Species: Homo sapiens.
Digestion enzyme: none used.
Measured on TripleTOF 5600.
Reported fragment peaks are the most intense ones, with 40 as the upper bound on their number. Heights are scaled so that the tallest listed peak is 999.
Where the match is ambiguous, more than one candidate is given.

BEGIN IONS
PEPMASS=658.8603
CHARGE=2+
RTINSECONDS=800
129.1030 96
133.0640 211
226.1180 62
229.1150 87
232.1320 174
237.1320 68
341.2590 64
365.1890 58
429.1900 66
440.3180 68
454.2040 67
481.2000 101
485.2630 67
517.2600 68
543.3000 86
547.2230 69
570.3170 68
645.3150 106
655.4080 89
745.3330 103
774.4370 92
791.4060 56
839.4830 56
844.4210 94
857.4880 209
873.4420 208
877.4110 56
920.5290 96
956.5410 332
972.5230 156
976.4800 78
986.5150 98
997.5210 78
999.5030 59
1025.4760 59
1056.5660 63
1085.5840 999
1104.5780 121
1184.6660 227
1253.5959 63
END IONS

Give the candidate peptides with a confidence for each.
VLKVGGTSDVEVN
Estimated confidence: 0.99

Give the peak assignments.
  133.0640 y1
  232.1320 y2
  341.2590 b3
  440.3180 b4
  543.3000 b11²⁺
  655.4080 b7
  745.3330 y7-H2O
  839.4830 b9-H2O
  857.4880 b9
  877.4110 y9
  956.5410 b10
  976.4800 y10
  1085.5840 b11
  1104.5780 y11
  1184.6660 b12

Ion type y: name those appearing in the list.
y1, y2, y9, y10 and y11.

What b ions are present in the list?
b3, b4, b7, b9, b10, b11 and b12.